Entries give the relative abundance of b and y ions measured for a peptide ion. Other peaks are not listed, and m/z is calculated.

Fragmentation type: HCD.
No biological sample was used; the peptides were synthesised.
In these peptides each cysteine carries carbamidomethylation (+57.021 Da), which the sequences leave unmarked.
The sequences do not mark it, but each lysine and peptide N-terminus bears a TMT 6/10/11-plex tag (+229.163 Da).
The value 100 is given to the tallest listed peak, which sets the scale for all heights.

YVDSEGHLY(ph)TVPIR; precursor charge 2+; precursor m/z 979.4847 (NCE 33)
175.1190 36 y1+
385.2558 66 y3+
393.2336 53 b1+
484.3242 14 y4+
492.3019 26 b2+
509.2456 10 b7++
565.7876 5 b8++
585.3719 8 y5+
607.3289 100 b3+
687.3024 10 b9++
694.3609 9 b4+
737.8263 13 b10++
783.3716 6 y13++
787.3605 8 b11++
823.4035 22 b5+
828.4016 11 y6+
880.4250 8 b6+
941.4856 15 y7+
1017.4839 14 b7+
1078.5446 9 y8+
1130.5680 7 b8+
1135.5659 26 y9+
1264.6085 5 y10+
1351.6406 40 y11+
1466.6675 13 y12+
1474.6453 4 b10+
1565.7360 12 y13+
1573.7137 9 b11+
1783.8506 6 b13+

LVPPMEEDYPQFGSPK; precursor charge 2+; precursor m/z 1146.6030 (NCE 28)
343.2543 29 b1+
376.2757 2 y1+
442.3227 100 b2+
473.3285 22 y2+
539.3754 3 b3+
560.3605 3 y3+
617.3820 9 y4+
764.4504 6 y5+
767.4687 2 b5+
896.5113 3 b6+
925.9453 51 y14++
975.4794 3 y15++
989.5618 17 y7+
1140.5808 11 b8+
1152.6251 15 y8+
1267.6520 2 y9+
1303.6442 7 b9+
1396.6946 2 y10+
1753.8304 1 y13+
1850.8832 11 y14+

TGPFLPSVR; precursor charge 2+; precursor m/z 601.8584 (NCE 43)
175.1190 100 y1+
274.1874 9 y2+
331.2179 36 b1+
361.2194 3 y3+
388.2393 46 b2+
458.2722 42 y4+
485.2921 5 b3+
571.3562 11 y5+
632.3605 87 b4+
745.4446 46 b5+
815.4774 13 y7+
842.4974 2 b6+
872.4988 28 y8+
929.5294 8 b7+

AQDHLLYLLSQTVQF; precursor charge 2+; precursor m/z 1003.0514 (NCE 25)
166.0863 5 y1+
294.1448 41 y2+
393.2133 8 y3+
535.7952 38 b7++
544.2928 15 b3+
592.3373 74 b8++
622.3195 8 y5+
648.8793 72 b9++
681.3517 8 b4+
692.3953 38 b10++
709.3515 13 y6+
756.4246 59 b11++
794.4358 26 b5+
806.9484 100 b12++
822.4356 8 y7+
856.4827 18 b13++
907.5199 41 b6+
920.5120 85 b14++
935.5197 8 y8+
1070.5833 36 b7+
1183.6672 38 b8+
1296.7513 44 b9+
1383.7833 13 b10+

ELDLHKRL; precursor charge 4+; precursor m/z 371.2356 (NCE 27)
132.1019 3 y1+
261.5114 31 y4+++
288.2030 2 y2+
299.2061 46 y5+++
323.2341 28 y3++
337.5485 2 y6+++
359.2128 34 b1+
375.2432 1 y7+++
391.7635 100 y4++
448.3056 29 y5++
472.2969 17 b2+
505.8191 21 y6++
562.3611 3 y7++
587.3238 62 b3+
700.4079 4 b4+

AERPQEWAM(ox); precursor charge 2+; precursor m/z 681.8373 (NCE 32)
166.0532 26 y1+
237.0903 22 y2+
301.2073 8 b1+
342.2055 7 b4++
406.2348 12 b5++
423.1697 6 y3+
430.2499 18 b2+
470.7561 59 b6++
563.7958 65 b7++
586.3510 22 b3+
599.3143 100 b8++
777.3236 5 y6+
811.4623 5 b5+
933.4247 3 y7+
940.5049 21 b6+
1197.6213 10 b8+

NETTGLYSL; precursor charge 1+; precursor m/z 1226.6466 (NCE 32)
219.1339 1 y2+
344.2131 29 b1+
382.1973 2 y3+
473.2557 55 b2+
574.3034 48 b3+
675.3511 39 b4+
732.3726 86 b5+
845.4566 100 b6+
1008.5200 55 b7+
1095.5520 22 b8+

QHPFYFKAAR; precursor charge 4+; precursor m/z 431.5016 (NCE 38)
120.0811 12 immonium F
175.1190 23 y1+
246.1561 2 y2+
248.1475 6 b2++
296.6739 2 b3++
317.1932 4 y3+
337.7292 6 y4++
358.2288 100 b1+
370.2081 3 b4++
410.2395 4 y8+++
411.2634 27 y5++
451.7397 1 b5++
469.6044 2 b7+++
492.7950 85 y6++
495.2877 56 b2+
566.3292 78 y7++
614.8557 20 y8++
821.5195 1 y5+
984.5828 2 y6+

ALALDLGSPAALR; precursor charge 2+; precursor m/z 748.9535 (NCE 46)
175.1190 69 y1+
288.2030 8 y2+
301.2073 100 b1+
359.2401 7 y3+
414.2914 60 b2+
430.2773 3 y4+
485.3285 59 b3+
527.3300 24 y5+
598.4125 18 b4+
614.3621 6 y6+
671.3835 11 y7+
713.4395 97 b5+
784.4676 68 y8+
826.5236 11 b6+
883.5450 17 b7+
899.4945 10 y9+
970.5771 13 b8+
1012.5786 5 y10+
1083.6157 8 y11+
1196.6997 5 y12+